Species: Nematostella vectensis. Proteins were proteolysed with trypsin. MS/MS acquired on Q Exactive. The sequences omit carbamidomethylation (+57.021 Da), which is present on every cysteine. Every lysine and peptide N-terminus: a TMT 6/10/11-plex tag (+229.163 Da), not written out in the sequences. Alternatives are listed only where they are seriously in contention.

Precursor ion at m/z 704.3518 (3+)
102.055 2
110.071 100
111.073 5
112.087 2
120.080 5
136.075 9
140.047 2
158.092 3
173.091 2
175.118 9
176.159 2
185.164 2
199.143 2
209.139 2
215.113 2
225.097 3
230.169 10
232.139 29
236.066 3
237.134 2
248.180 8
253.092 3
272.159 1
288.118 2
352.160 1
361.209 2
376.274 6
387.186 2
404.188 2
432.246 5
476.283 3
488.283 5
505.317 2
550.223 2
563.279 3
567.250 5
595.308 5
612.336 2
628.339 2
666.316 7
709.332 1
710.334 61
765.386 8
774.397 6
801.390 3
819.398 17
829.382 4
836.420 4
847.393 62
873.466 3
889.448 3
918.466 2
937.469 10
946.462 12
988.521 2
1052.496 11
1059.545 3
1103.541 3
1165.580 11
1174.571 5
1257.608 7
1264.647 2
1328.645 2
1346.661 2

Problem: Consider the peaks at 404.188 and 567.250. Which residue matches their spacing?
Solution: For a gap of 163.062, the match is tyrosine (Y), with residue mass 163.063.

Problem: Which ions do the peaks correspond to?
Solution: 175.12 [y1+ +R]; 232.14 [y2+ +G]; 404.19 [y4+ +GD]; 567.25 [y5+ +Y]; 666.32 [y6+ +V]; 765.39 [y7+ +V]; 836.42 [y8+ +A]; 937.47 [y9+ +T]; 1052.50 [y10+ +D]; 1165.58 [y11+ +I]; 1264.65 [y12+ +V]; 361.21 [b1+ +M]; 432.25 [b2+ +A]; 595.31 [b3+ +Y]; 710.33 [b4+ +D]; 847.39 [b5+ +H]; 946.46 [b6+ +V]; 1059.55 [b7+ +I]; 1174.57 [b8+ +D]; 1346.66 [b10+ +TA]; 158.09 [y1-NH3+]; 215.11 [y2-NH3+]; 550.22 [y5-NH3+]; 819.40 [y8-NH3+]; 829.38 [b5-H2O+]; 1257.61 [b9-H2O+]; 1328.65 [b10-H2O+]; 918.47 [a6+]; 173.09 [int. TA]; 199.14 [int. VV]; 209.14 [int. HV-CO]; 225.10 [int. DH-CO]; 237.13 [int. HV]; 253.09 [int. DH]; 272.16 [int. TAV]; 288.12 [int. DTA]; 352.16 [int. DHV]; 387.19 [int. DTAV]; 110.07 [immonium H]; 112.09 [immonium R-NH3]; 136.08 [immonium Y]; 230.17 [whole tag]; 111.07 [immonium H M+1]

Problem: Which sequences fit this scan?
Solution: MAYDHVIDTAVVYGDGR
Certainty: 99%

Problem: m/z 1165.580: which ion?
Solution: The peak at m/z 1165.580 is y11+: the last 11 residues (IDTAVVYGDGR), charge 1+.

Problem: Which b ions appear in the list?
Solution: b1, b2, b3, b4, b5, b6, b7, b8 and b10.

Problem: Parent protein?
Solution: Exonuclease domain-containing protein (NEMVEDRAFT_v1g100325, A7S0U8), residues 94 to 110.